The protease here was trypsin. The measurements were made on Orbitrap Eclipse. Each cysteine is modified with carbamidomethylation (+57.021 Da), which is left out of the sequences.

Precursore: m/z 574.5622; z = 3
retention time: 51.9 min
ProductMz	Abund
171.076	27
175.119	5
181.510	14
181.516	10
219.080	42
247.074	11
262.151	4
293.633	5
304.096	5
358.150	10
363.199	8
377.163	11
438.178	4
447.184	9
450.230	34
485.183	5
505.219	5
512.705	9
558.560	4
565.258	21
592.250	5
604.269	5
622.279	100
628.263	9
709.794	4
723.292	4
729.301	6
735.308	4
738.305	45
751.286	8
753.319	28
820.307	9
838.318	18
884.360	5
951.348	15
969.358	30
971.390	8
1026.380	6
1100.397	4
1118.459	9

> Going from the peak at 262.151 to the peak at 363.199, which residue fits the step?
The gap is 101.048, which matches threonine (T), residue mass 101.048.

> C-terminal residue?
Arginine, R.

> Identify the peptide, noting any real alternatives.
- DMGYHFSMMGDSTSR - high

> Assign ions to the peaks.
175.119 → y1
219.080 → a2
247.074 → b2
262.151 → y2
304.096 → b3
358.150 → internal-GYH
363.199 → y3
377.163 → y7(2+)
450.230 → y4
485.183 → b8(2+)
505.219 → internal-GYHF
565.258 → y5
604.269 → y6-H2O
622.279 → y6
628.263 → y11(2+)
709.794 → y12(2+)
723.292 → a6
729.301 → y13-H2O(2+)
735.308 → y7-H2O
738.305 → y13(2+)
751.286 → b6
753.319 → y7
820.307 → b7-H2O
838.318 → b7
884.360 → y8
951.348 → b8-H2O
969.358 → b8
971.390 → y9
1100.397 → b9
1118.459 → y10

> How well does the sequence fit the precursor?
A theoretical m/z of 574.5621 puts the error at +0.2 ppm.

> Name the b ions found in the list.
b2, b3, b6, b7, b8 and b9.